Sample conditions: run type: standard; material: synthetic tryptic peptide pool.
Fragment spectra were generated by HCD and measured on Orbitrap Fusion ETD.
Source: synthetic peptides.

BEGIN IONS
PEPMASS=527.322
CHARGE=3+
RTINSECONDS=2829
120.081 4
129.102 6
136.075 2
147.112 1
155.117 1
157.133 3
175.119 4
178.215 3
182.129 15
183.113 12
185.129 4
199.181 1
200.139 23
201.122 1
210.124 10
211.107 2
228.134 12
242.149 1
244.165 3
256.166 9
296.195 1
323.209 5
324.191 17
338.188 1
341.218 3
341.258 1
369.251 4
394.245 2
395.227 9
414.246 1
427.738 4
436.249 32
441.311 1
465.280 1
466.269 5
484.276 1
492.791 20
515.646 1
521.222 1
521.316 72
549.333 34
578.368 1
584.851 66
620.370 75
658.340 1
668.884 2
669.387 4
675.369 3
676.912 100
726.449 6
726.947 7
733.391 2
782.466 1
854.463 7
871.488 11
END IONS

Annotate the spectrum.
  157.133 int LA-CO
  175.119 y1
  183.113 int VT-H2O
  185.129 int LA
  200.139 a2
  201.122 int VT
  210.124 b2-H2O
  211.107 b2-NH3
  228.134 b2
  256.166 int LAA
  323.209 b3-H2O
  324.191 b3-NH3
  338.188 y5++
  341.218 b3
  369.251 int LAAL
  394.245 b4-H2O
  395.227 b4-NH3
  414.246 int VTGR
  427.738 y7-NH3++
  436.249 y7++
  465.280 b5-H2O
  466.269 b5-NH3
  484.276 y8-NH3++
  492.791 y8++
  521.316 parent-H2O+++
  549.333 y9++
  578.368 b6-H2O
  584.851 y10++
  620.370 y11++
  658.340 y5-NH3
  675.369 y5
  676.912 y12++
  726.449 y13++
  726.947 y13++ iso1
  854.463 y7-NH3
  871.488 y7

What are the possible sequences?
QVLAALLPVTGRWR 99%

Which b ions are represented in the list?
b2 and b3.